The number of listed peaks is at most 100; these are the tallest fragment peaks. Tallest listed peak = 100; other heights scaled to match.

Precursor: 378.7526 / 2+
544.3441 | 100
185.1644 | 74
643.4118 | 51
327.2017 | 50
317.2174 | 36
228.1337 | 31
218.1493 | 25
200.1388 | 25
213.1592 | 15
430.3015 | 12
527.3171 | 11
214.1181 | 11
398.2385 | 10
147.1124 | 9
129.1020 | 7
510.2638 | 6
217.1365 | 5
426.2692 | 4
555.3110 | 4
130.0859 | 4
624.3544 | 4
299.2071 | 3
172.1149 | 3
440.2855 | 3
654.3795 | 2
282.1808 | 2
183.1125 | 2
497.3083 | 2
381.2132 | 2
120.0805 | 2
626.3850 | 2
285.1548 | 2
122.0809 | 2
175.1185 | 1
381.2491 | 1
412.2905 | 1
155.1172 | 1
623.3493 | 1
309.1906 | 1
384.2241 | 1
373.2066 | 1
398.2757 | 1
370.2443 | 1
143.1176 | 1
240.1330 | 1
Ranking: {"LVNIVAK": "99%"}
Modified residues: none | Elemental formula: C35H65N9O9 | Error: +0.2 ppm | Bond coverage: 6 of 6 | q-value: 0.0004 | Source protein: Leucine--tRNA ligase (leuS, P67512) | Location: 798-804 | Measured neutral mass: 755.491 Da | Stretches of unproven order: none
Peaks accounted for: 129.10 = y1-18 | 130.09 = y1-17 | 147.11 = y1 | 185.16 = a2 | 200.14 = y2-18 | 213.16 = b2 | 214.12 = VN internal | 218.15 = y2 | 228.13 = NI internal | 299.21 = a3 | 309.19 = b3-18 | 317.22 = y3 | 327.20 = b3 | 398.24 = NIVA internal | 412.29 = y4-18 | 426.27 = VNIV internal | 430.30 = y4 | 440.29 = b4 | 527.32 = y5-17 | 544.34 = y5 | 626.39 = y6-17 | 643.41 = y6

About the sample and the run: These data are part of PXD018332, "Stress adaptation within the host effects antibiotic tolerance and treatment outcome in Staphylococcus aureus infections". organism=Staphylococcus aureus. Experimental condition: extract: insoluble protein fraction, trypsin digest. The protein sample was treated with trypsin for digestion. Instrument used: Q Exactive.